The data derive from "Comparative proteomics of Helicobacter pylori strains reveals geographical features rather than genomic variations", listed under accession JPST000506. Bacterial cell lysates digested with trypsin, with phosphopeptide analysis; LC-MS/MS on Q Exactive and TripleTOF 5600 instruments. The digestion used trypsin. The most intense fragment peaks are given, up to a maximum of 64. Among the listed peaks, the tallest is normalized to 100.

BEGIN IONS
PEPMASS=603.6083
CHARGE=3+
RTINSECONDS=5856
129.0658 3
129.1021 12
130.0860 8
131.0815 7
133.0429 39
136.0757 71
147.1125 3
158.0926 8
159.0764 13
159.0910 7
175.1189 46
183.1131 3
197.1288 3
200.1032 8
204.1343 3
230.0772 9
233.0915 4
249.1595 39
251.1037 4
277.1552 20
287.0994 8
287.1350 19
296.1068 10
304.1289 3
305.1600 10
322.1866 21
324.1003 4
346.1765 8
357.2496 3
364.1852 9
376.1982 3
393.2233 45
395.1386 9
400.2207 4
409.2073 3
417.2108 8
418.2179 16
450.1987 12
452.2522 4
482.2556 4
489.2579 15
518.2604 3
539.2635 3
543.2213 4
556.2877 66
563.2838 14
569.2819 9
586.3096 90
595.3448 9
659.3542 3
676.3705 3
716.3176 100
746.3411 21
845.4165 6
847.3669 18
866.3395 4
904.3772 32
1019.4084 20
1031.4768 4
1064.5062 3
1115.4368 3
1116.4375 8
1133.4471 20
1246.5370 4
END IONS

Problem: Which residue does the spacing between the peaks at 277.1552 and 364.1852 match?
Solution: A residue mass of 87.0320, that of serine (S), matches the observed gap of 87.0300.

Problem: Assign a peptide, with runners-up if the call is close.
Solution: IYSAQINDGMC(cam)YAFR
Chance of being right: 0.99

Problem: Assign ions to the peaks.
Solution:
716.3176  y5
136.0757  immonium Y
556.2877  y4
175.1189  y1
393.2233  y3
249.1595  a2
133.0429  immonium C(cam)
904.3772  y7
322.1866  y2
1133.4471  y9
277.1552  b2
1019.4084  y8
287.1350  internal SAQ
847.3669  y6
563.2838  b5
159.0764  internal SA
450.1987  internal YSAQ
296.1068  internal C(cam)Y-CO
305.1600  y2-NH3
230.0772  internal ND
395.1386  internal C(cam)YA
364.1852  b3
200.1032  internal AQ
158.0926  y1-NH3
417.2108  b4-H2O
1116.4375  y9-NH3
287.0994  internal NDG
346.1765  b3-H2O
131.0815  internal SA-CO
324.1003  internal C(cam)Y
400.2207  internal SAQI
251.1037  internal YS
1246.5370  y10
233.0915  internal YS-H2O
676.3705  b6
376.1982  y3-NH3
539.2635  y4-NH3
1115.4368  y9-H2O

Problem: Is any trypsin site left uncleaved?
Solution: None present.

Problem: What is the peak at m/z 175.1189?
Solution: The m/z 175.1189 peak is y1, meaning the last residue (R), charge 1+.

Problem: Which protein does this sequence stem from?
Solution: Uncharacterized protein (B0X41_06325, A0A2A6X351, Helicobacter pylori), residues 94 to 108; it is shared, with other genes numbering 34.